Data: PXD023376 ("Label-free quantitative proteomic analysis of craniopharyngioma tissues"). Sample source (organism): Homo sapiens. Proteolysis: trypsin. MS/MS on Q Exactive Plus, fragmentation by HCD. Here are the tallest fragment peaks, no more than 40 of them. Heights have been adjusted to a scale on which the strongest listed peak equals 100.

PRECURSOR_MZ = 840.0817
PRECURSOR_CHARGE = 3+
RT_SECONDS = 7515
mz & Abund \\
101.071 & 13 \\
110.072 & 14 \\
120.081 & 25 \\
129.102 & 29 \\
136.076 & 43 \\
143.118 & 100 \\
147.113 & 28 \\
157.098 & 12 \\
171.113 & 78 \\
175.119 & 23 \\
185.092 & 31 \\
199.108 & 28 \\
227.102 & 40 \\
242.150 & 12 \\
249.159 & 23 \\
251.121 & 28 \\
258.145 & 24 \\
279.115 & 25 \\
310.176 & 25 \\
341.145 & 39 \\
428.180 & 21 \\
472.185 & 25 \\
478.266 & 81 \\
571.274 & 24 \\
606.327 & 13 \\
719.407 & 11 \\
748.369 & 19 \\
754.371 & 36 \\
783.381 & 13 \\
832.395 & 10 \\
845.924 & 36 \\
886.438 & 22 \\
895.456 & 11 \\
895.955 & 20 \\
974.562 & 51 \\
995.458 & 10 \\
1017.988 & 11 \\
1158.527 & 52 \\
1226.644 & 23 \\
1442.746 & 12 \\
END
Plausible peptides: {"AVSPENMVTFSEN(deam)HGVVIQPAYK": "highly likely"}
PTMs: deamidation on N13; Formula: C112H172N28O36S; Matched intensity: 78%; Bond coverage: 12 of 22; Organism: Homo sapiens; Order not fixed by the main ion series: A1-V2, P4-E5, N6-M7, T9-E12, N13-H14, G15-V17, P20-A21
Labelled peaks: 147.113 y1 +K, 310.176 y2 +Y, 478.266 y4 +PA, 606.327 y5 +Q, 719.407 y6 +I, 974.562 y9 +GVV, 1226.644 y11 +N(deam)H, 845.924 y15++, 895.456 y16++ +V, 1017.988 y18++ +NM, 754.371 y20+++ +PE, 783.381 y21+++ +S, 171.113 b2 +AV, 258.145 b3 +S, 129.102 y1-H2O, 143.118 a2, 157.098 int(GV), 185.092 int(SP), 199.108 int(PE-CO), 227.102 int(PE), 242.150 int(IQ), 341.145 int(PEN), 428.180 int(SPEN), 472.185 int(PENM), 101.071 immonium Q, 110.072 immonium H, 120.081 immonium F, 136.076 immonium Y, 895.955 y16++ isotope